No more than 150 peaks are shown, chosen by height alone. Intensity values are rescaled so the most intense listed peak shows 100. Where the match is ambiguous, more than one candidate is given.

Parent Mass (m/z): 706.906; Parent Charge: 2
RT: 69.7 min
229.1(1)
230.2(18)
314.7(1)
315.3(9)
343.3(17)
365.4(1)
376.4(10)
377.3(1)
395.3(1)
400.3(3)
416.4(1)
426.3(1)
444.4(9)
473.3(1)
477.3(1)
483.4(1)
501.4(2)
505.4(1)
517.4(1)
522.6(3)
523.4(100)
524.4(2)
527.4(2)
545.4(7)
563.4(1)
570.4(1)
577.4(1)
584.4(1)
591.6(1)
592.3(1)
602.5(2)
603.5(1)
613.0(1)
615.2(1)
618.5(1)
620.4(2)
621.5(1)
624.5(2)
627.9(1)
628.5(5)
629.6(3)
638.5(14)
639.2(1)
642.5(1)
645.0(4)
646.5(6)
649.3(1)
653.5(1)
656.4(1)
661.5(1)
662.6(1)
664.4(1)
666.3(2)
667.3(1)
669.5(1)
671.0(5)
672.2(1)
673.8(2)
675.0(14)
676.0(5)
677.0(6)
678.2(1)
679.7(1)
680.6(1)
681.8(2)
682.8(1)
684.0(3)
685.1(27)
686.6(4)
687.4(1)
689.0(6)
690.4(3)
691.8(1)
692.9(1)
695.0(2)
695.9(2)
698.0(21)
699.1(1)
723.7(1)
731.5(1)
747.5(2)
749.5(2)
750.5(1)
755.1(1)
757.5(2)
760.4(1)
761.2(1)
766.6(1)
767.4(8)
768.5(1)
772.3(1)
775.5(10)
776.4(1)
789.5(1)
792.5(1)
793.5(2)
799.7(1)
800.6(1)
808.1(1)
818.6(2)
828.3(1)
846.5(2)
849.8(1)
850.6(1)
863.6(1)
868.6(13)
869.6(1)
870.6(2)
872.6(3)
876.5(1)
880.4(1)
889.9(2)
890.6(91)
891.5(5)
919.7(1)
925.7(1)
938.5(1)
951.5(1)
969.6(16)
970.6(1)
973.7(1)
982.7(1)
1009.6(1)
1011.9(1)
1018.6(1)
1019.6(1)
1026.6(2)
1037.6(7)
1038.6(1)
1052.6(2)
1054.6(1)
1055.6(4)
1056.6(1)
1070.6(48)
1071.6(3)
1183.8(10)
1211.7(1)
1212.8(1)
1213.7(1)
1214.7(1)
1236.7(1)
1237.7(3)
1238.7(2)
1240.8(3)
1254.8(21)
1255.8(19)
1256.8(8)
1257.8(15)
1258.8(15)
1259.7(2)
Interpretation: (tmt)-ITTTEDFK(tmt)
Posterior probability: 0.99
Competing matches: n/a
Mods: a TMT 6/10/11-plex tag on the N-terminus and a TMT 6/10/11-plex tag on K8; Theoretical neutral mass: 1411.7964 Da; Cleavages seen: 7 of 7; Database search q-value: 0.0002; Source protein: Histone-lysine N-methyltransferase SETD2 (SETD2, Q9BYW2); Neutral mass: 1411.797 Da
Peak annotations: y1 (376.4), y2 (523.4), y3 (638.5), y4 (767.4), y5 (868.6), y6 (969.6), y7 (1070.6), b1 (343.3), b2 (444.4), b3 (545.4), b4 (646.5), b5 (775.5), b6 (890.6), b7 (1037.6), y7-18 (1052.6), b4-18 (628.5), b6-18 (872.6), a1 (315.3), parent-18(2+) (698.0), y1 M+1 (377.3), y2 M+1 (524.4), b4-18 M+1 (629.6), y4 M+1 (768.5), b5 M+1 (776.4), y5 M+1 (869.6), b6 M+1 (891.5), y6 M+1 (970.6), b7 M+1 (1038.6), y7 M+1 (1071.6)

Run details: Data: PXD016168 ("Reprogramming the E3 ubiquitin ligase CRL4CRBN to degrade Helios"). Species sampled: Homo sapiens. The sample: run type: fraction series; strain: Jurkat; material: cells; health: T-cell acute lymphoblastic leukemia cell line; time: 4 hours; tmt channels: vehicle (DMSO) x3, ALV1 1 µM, ALV2 1 µM; fraction: 16. Digestion protease: trypsin. Mass spectrometer Orbitrap Fusion Lumos, fragmentation CID. Fragment tolerance: 0.5 m/z.